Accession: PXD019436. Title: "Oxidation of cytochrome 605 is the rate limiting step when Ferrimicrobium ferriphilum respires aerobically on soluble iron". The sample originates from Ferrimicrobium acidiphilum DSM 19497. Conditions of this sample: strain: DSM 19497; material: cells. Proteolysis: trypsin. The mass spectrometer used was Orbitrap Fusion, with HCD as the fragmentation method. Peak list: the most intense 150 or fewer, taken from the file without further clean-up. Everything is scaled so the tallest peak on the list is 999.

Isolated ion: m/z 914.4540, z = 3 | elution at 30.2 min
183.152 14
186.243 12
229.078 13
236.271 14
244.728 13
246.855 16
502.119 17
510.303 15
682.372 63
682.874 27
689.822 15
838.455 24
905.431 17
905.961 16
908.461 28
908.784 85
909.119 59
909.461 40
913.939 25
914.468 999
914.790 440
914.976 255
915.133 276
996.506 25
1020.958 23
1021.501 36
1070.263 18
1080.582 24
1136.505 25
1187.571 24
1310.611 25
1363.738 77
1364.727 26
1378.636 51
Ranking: {"RTEVFTTADDNQPSVEIHVLQGER": "weak"}
Measured neutral mass: 2740.340 Da
Assignments: y7 838.455 | y9 1080.582 | y12 1363.738 | y12^2+ 682.372 | b9 1021.501 | b12 1378.636 | b12^2+ 689.822 | precursor-H2O^3+ 908.461 | precursor-NH3^3+ 908.784 | y12^2+ isotope 682.874 | precursor-NH3^3+ isotope 909.119 | precursor-NH3^3+ 2nd isotope 909.461